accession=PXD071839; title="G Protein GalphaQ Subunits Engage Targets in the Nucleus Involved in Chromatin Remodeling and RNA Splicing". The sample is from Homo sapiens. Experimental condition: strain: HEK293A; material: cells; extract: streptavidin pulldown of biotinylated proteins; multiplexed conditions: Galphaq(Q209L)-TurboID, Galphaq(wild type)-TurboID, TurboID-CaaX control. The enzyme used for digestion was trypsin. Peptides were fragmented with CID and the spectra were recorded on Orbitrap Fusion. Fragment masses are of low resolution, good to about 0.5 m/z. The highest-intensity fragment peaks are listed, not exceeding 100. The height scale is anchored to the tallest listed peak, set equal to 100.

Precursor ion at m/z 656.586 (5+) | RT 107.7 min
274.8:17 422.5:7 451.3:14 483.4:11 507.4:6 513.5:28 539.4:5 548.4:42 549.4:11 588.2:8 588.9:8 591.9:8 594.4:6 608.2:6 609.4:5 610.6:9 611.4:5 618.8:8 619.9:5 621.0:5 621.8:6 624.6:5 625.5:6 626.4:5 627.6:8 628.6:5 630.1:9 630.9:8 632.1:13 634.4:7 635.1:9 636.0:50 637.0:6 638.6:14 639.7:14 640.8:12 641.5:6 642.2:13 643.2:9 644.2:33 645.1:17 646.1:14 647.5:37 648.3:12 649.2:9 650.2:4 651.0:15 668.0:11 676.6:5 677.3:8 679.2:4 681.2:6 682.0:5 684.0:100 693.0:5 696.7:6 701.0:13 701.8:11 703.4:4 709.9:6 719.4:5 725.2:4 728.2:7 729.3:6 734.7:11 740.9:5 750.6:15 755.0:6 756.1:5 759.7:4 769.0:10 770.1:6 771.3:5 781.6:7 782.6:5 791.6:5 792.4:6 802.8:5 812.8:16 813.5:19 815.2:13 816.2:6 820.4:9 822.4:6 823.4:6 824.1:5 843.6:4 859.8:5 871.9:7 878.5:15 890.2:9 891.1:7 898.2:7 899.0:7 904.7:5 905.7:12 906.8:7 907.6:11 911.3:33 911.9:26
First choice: [TMTpro]-LDK[TMTpro]PLTNM[Oxidation]LEVVSHPHPVVPK[TMTpro]
ID confidence: high
Close rivals: -
Modified residues: a TMTpro tag on the N-terminus, a TMTpro tag on K3, oxidation on M8 and a TMTpro tag on K21; Elemental formula: C131[13C]21H251N31[15N]6O39S; Matched intensity: 19%; From protein: A-kinase anchor protein 13 (AKAP13, Q12802); Location: 748-768; Neutral mass: 3277.894 Da; Residues the ladder does not order: L1-K3, P4-L9, V12-H16, P17-V18
Explained peaks:
274.8: y2 2+
451.3: y1
483.4: b3 2+
548.4: y2
549.4: y2 M+1
647.5: y3
701.0: y10 2+
750.6: y11 2+
815.2: y12 2+
843.6: y5
911.3: b19 3+